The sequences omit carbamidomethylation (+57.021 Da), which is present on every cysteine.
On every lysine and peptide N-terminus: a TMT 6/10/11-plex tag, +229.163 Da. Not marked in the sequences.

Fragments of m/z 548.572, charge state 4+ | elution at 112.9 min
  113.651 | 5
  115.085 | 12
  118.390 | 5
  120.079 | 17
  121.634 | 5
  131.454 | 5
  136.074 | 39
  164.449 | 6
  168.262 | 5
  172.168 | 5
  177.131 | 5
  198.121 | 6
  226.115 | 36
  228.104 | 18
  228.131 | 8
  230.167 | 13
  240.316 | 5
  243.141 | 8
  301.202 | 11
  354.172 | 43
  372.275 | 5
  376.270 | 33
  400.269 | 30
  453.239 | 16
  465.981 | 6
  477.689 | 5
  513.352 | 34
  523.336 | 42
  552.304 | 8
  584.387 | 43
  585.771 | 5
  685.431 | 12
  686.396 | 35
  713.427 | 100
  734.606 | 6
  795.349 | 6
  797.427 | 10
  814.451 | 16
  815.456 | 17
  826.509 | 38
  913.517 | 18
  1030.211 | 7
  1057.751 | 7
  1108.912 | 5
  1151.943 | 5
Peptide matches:
1. AVLAELPQQVVQYFK, 0.99
PTMs: only the fixed ones
Molecular formula: C98[13C]8H169N21[15N]2O26
Matched intensity: 80%
Bond coverage: 11 of 14
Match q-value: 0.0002
Source protein: Copine-2 (Cpne2, P59108)
Organism: Mus musculus
Neutral mass: 2190.259 Da
Order not fixed by the main ion series: P7-V10
Ion assignments:
713.427 → b5
584.387 → b4
354.172 → internal PQQ
523.336 → y2
136.074 → imm. Y
826.509 → b6
226.115 → internal PQ
686.396 → y3
513.352 → b3
376.270 → y1
400.269 → b2
913.517 → y5
120.079 → imm. F
453.239 → internal PQQV
814.451 → y4
230.167 → whole tag
685.431 → a5
301.202 → b1
797.427 → y4-NH3
552.304 → internal PQQVV
228.131 → internal QV
198.121 → internal PQ-CO
372.275 → a2

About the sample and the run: The biological material was derived from Mus musculus. Sample conditions: run type: fraction series; material: striatum; mixed conditions: vehicle + L-dopa and sitagliptin + L-dopa; fraction: fraction 07. Protease for the digest: trypsin. Spectra were acquired by HCD fragmentation; the instrument was Orbitrap Exploris 240.